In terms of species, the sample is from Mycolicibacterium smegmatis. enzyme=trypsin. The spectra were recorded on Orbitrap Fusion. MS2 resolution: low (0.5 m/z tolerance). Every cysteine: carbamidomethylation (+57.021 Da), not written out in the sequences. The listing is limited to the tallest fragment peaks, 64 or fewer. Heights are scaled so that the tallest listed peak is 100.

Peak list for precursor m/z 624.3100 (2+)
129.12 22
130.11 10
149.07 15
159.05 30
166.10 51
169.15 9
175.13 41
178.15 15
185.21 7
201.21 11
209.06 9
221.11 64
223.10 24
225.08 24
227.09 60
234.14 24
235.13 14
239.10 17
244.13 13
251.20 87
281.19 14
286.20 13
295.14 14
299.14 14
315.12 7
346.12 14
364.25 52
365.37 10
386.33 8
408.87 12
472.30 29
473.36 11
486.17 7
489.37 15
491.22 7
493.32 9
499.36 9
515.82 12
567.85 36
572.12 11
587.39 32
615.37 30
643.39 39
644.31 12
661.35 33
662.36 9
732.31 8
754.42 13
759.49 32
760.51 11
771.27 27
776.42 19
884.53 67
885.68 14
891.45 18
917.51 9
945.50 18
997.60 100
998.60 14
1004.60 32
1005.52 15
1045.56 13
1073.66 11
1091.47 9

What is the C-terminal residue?
Arginine, i.e. R.

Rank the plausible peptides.
- SRLDDTAWQR, 0.99

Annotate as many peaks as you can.
227.09 [b2-17]; 175.13 [y1]; 661.35 [y5]; 1004.60 [y8]; 759.49 [b7]; 587.39 [b5]; 615.37 [p-18^2+]; 159.05 [imm W]; 472.30 [b4]; 776.42 [y6]; 945.50 [b8]; 891.45 [y7]; 1005.52 [y8 isotope]; 489.37 [y3]; 1045.56 [a9]; 244.13 [b2]; 286.20 [y2-17]; 473.36 [b4 isotope]; 1073.66 [b9]; 760.51 [b7 isotope]; 917.51 [a8]; 662.36 [y5 isotope]